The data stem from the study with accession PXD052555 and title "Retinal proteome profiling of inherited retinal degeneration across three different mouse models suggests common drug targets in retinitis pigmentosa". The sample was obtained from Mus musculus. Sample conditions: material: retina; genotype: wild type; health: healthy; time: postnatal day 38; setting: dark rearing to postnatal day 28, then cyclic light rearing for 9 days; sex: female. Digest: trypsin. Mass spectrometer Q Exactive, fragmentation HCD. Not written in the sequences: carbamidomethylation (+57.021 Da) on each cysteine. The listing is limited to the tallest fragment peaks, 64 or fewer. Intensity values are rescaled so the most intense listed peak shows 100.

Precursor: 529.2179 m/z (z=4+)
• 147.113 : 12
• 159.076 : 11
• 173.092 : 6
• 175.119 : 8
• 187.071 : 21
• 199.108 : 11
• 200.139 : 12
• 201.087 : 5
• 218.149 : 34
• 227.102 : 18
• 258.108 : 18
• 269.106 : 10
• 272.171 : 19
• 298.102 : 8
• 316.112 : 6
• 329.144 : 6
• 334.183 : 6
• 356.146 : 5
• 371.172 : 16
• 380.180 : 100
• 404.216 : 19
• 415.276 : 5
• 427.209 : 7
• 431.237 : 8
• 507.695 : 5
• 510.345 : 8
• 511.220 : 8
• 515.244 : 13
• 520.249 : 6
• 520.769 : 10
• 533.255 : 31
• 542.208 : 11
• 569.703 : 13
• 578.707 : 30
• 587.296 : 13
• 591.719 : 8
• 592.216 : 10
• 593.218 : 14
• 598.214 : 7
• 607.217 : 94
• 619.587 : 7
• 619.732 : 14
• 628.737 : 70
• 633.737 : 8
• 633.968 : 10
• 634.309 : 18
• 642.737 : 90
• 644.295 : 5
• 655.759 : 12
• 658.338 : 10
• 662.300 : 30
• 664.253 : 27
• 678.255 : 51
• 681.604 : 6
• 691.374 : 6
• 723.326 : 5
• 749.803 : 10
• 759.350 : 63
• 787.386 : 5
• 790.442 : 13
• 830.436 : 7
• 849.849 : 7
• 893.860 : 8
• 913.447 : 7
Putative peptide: AGEASAESTGAADGAAPEEGEAK plus a calcium ion in place of two protons (+37.947 Da), site not determined - highly likely
Protein: Brain acid soluble protein 1 (Basp1, Q91XV3)
Observed mass: 2112.842 Da
Fragment matches: 147.113 [y1]; 200.139 [y2-H2O]; 218.149 [y2]; 258.108 [b3]; 298.102 [EEG-H2O internal]; 316.112 [EEG internal]; 329.144 [b4]; 356.146 [PEE internal]; 371.172 [y7-H2O²⁺]; 380.180 [y7²⁺]; 404.216 [y4]; 515.244 [y5-H2O]; 533.255 [y5]; 542.208 [PEEGE internal]; 644.295 [y6-H2O]; 655.759 [y14²⁺]; 662.300 [y6]; 749.803 [y16²⁺]; 759.350 [y7]; 849.849 [y18²⁺]